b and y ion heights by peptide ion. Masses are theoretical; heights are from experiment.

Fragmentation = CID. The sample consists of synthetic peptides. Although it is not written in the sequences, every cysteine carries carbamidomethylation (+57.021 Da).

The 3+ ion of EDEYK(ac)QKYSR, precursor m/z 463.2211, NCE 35
262.151 6 y2
277.158 12 y4++
341.188 34 y5++
425.214 31 y3
426.240 80 y6++
507.772 100 y7++
563.756 10 b8++
572.293 20 y8++
629.807 1 y9++

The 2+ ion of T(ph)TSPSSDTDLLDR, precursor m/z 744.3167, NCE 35
283.069 21 b2
290.146 11 y2
370.101 14 b3
403.230 12 y3
516.314 12 y4
554.186 2 b5
559.770 27 y10++
603.286 55 y11++
631.341 8 y5
641.218 6 b6
653.810 2 y12++
732.389 7 y6
756.245 1 b7
847.416 10 y7
857.292 1 b8
934.448 7 y8
972.319 4 b9
1021.480 3 y9
1085.403 3 b10
1118.532 100 y10
1198.488 3 b11
1205.564 9 y11
1313.514 2 b12

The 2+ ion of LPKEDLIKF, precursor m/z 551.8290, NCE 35
166.086 11 y1
211.144 3 b2
292.158 7 b5++
294.181 18 y2
339.239 7 b3
348.700 1 b6++
382.713 2 y6++
405.242 6 b7++
407.265 6 y3
446.761 52 y7++
468.282 23 b4
469.289 64 b8++
495.287 66 y8++
520.349 21 y4
583.309 12 b5
635.376 6 y5
696.393 16 b6
764.419 10 y6
809.477 100 b7
892.514 18 y7
937.572 11 b8
989.567 6 y8

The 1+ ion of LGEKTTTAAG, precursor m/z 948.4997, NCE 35
428.250 3 b4
529.298 6 b5
630.346 6 b6
649.352 5 y7
731.393 29 b7
778.394 1 y8
802.430 84 b8
835.416 9 y9
873.468 100 b9

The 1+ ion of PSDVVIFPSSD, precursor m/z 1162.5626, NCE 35
399.187 3 b4
405.162 12 y4
498.256 10 b5
552.230 37 y5
611.340 46 b6
665.314 8 y6
758.408 100 b7
855.461 2 b8
863.451 1 y8
942.493 5 b9
978.478 7 y9
1029.525 18 b10
1065.510 1 y10

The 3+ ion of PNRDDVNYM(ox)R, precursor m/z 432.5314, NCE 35
299.633 100 b5++
322.154 11 y2
349.167 22 b6++
406.188 56 b7++
485.218 44 y3
598.258 22 b5
599.261 78 y4
697.326 11 b6
698.329 11 y5